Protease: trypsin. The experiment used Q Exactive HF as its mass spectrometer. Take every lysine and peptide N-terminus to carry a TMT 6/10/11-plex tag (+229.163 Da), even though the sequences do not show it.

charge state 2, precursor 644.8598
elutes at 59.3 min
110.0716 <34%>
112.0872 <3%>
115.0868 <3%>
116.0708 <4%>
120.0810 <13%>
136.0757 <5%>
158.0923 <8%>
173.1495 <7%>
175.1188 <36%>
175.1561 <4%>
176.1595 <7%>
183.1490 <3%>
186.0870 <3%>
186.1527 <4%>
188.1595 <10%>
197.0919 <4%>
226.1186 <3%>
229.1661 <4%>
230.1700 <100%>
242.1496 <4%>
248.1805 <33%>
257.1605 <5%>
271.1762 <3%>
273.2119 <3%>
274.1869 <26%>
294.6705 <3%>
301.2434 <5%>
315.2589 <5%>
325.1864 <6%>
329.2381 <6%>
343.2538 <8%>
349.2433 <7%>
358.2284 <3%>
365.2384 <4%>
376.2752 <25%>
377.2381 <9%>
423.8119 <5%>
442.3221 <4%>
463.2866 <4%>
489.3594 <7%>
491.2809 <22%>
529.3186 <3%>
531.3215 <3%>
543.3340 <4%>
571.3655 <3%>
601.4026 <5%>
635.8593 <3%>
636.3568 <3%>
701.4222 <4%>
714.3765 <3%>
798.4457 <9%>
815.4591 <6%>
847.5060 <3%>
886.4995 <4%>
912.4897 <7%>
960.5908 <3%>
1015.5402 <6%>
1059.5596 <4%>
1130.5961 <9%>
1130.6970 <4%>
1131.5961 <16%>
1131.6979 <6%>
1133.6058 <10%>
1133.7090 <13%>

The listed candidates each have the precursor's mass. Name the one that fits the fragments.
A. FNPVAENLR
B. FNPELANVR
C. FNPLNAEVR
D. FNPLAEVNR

C, peptide FNPLNAEVR. Compare the matched b and y ions: 5 for A, 7 for B, 10 for C and 6 for D.

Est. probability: 99%
Ion assignments:
m/z 112.0872: imm(R-17)
m/z 120.0810: imm(F)
m/z 158.0923: y1-17
m/z 175.1188: y1
m/z 230.1700: intact tag
m/z 257.1605: y2-17
m/z 274.1869: y2
m/z 325.1864: int. NPL
m/z 349.2433: a1
m/z 377.2381: b1
m/z 463.2866: a2
m/z 491.2809: b2
m/z 635.8593: precursor-18^2
m/z 636.3568: precursor-17^2
m/z 701.4222: b4
m/z 798.4457: y7
m/z 815.4591: b5
m/z 886.4995: b6
m/z 912.4897: y8
m/z 1015.5402: b7